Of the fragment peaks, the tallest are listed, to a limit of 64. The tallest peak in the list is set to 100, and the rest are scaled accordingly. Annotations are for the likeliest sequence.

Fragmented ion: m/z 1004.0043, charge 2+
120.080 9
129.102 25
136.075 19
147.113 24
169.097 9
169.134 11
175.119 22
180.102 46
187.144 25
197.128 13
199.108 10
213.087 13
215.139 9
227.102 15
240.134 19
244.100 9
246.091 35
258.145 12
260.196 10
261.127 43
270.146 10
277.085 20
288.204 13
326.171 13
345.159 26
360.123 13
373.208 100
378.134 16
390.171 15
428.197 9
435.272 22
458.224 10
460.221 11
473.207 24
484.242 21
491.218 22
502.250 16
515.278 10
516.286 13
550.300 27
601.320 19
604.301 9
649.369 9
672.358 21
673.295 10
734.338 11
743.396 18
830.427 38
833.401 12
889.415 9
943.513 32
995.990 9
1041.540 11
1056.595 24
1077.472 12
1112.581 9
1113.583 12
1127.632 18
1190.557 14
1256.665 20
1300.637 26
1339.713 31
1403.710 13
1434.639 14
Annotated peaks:
* 129.102 = y1-H2O
* 147.113 = y1
* 187.144 = int. TL-CO
* 197.128 = b2-CH4SO
* 199.108 = int. EP-CO
* 215.139 = int. TL
* 227.102 = int. EP
* 258.145 = y2-H2O
* 261.127 = b2
* 277.085 = int. M(ox)E
* 326.171 = b3-CH4SO
* 360.123 = int. M(ox)ET-H2O
* 373.208 = y3
* 378.134 = int. M(ox)ET
* 390.171 = b3
* 473.207 = b4-H2O
* 484.242 = y4-H2O
* 491.218 = b4
* 502.250 = y4
* 601.320 = y5
* 604.301 = b5
* 672.358 = y6
* 743.396 = y7
* 830.427 = y8
* 943.513 = y9
* 1056.595 = y10
* 1113.583 = b10-CH4SO
* 1127.632 = y11
* 1256.665 = y12
* 1339.713 = y13-CH4SO
* 1403.710 = y13
Peptide matches:
* IM(ox)ETLM(ox)EALISAAVEPEK - confident
Chemical formula: C86H147N19O31S2; Calculated mass: 2005.9952 Da; Intensity explained: 58%; Bonds covered: 15 of 17; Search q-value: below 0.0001; Measured neutral mass: 2005.994 Da; Residues the ladder does not order: I1-M2, P16-E17
Probable co-eluting peptide: MNVYTVGMATQGFANYLK, charge 2, m/z 1004.49; its peaks: b2 246.091, y2 260.196, b3 345.159, y9 1041.540, y10 1112.581, y12 1300.637

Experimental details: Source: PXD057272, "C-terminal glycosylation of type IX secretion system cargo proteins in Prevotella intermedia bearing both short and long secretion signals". Derived from Prevotella intermedia ATCC 25611 = DSM 20706. The sample: strain: ATCC 25611; medium: brain-heart infusion and tryptic soy broth with hemin, vitamin K and cysteine; time: 24 h growth. Digest: trypsin. Which instrument? Orbitrap Fusion Lumos.